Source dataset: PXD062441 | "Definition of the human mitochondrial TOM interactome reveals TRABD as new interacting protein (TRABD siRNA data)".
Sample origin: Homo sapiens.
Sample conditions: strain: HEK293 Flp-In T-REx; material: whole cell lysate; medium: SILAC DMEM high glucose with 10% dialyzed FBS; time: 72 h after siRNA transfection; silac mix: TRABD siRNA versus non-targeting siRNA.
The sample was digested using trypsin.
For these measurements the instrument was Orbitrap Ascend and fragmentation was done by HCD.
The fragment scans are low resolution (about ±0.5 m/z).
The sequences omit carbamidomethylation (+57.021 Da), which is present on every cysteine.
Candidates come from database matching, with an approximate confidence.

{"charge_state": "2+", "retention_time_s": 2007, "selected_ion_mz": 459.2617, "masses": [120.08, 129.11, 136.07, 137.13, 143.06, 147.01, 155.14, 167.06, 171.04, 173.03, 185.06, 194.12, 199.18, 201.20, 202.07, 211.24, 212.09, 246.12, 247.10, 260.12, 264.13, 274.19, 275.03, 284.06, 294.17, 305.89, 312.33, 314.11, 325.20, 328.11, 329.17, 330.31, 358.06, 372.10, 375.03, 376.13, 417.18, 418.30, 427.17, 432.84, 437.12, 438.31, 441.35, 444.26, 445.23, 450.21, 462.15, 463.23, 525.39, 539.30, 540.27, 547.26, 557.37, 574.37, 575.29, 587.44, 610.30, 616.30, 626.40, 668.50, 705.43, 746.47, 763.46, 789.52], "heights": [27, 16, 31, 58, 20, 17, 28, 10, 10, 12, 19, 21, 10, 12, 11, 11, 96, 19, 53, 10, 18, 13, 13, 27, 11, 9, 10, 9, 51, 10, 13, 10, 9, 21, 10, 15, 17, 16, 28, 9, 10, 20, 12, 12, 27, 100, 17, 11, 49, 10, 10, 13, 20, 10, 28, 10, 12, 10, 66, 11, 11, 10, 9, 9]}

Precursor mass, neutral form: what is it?
Take the m/z, subtract 1.00728, multiply what remains by 2, and you get 916.509 Da.

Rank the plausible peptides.
1) QYTSLLGK(+8)	0.99

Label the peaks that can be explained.
450.21 [parent-H2O++]; 212.09 [y2+]; 626.40 [y6+]; 137.13 [y1-H2O+]; 325.20 [y3+]; 525.39 [y5+]; 136.07 [immonium Y]; 155.14 [y1+]; 575.29 [b5-H2O+]; 194.12 [y2-H2O+]; 438.31 [y4+]; 264.13 [a2+]; 462.15 [b4-H2O+]; 376.13 [b3-NH3+]; 275.03 [b2-NH3+]; 274.19 [b2-H2O+]; 763.46 [b7+]; 789.52 [y7+]

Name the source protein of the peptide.
Diablo IAP-binding mitochondrial protein (DIABLO, Q9NR28), residues 116 to 123.

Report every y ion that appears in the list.
y1, y2, y3, y4, y5, y6 and y7.